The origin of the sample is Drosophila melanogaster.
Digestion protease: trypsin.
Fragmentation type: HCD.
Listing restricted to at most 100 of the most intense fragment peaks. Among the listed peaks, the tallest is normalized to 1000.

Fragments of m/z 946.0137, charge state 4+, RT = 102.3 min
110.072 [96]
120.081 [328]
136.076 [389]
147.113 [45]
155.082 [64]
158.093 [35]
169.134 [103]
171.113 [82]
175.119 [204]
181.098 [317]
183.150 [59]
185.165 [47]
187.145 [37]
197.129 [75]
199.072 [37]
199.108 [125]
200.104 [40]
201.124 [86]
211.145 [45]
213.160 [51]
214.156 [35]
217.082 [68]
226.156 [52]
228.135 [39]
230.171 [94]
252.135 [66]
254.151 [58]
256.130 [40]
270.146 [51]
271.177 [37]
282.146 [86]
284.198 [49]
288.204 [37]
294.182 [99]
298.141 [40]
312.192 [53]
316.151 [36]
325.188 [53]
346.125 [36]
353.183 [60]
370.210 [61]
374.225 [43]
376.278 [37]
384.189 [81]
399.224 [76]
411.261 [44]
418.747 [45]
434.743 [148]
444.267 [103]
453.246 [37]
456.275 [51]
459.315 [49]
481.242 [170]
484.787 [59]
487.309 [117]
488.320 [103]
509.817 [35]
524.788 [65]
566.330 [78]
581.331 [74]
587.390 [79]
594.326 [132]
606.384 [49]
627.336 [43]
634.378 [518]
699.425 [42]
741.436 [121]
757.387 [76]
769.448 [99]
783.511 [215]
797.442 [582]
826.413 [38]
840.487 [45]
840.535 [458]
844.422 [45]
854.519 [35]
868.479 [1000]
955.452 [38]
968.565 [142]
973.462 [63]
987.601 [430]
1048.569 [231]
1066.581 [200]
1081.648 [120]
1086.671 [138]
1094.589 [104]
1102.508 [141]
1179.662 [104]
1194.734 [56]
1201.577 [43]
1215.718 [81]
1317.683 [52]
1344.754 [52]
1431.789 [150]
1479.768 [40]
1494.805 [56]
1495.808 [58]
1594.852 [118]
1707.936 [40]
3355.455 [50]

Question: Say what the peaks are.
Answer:
y1 +R 175.119
y2 +I 288.204
y4 +SI 488.320
y5 +V 587.390
y7 +PV 783.511
y8 +G 840.535
y9 +F 987.601
y10 +V 1086.671
y11 +E 1215.718
y12 +E 1344.754
y13 +S 1431.789
y14 +Y 1594.852
y15 +L 1707.936
y20(2+) 1094.589
b2 +(tmt)-GS 374.225
b3 +L 487.309
b4 +F 634.378
b5 +Y 797.442
b6 +A 868.479
b8 +PT 1066.581
b9 +I 1179.662
b12 +VTD 1494.805
y1-NH3 158.093
y2-NH3 271.177
b8-H2O 1048.569
a3 459.315
a4 606.384
a5 769.448
a6 840.487
int GP 155.082
int VP-CO 169.134
int PT-CO 171.113
int PT-H2O 181.098
int IV-CO 185.165
int VP 197.129
int TD-H2O 199.072
int PT 199.108
int AQ 200.104
int SL 201.124
int IV 213.160
int TD 217.082
int APT-H2O 252.135
int GPV 254.151
int PSA 256.130
int APT 270.146
int PPS 282.146
int VPP 294.182
int VTD-H2O 298.141
int PTI 312.192
int VTD 316.151
int SEE 346.125
int PPSA 353.183
int PSAQ 384.189
int PTIV 411.261
int PPSAQ 481.242
int PPSAQL 594.326
int PTIVTD 627.336
Imm-F 120.081
Imm-Y 136.076
cleaved tag 230.171
b12+i 1495.808

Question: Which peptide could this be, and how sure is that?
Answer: (tmt)-GSLFYAPTIVTDVPPSAQLYSEEVFGPVVSIIR
Estimated confidence: 99%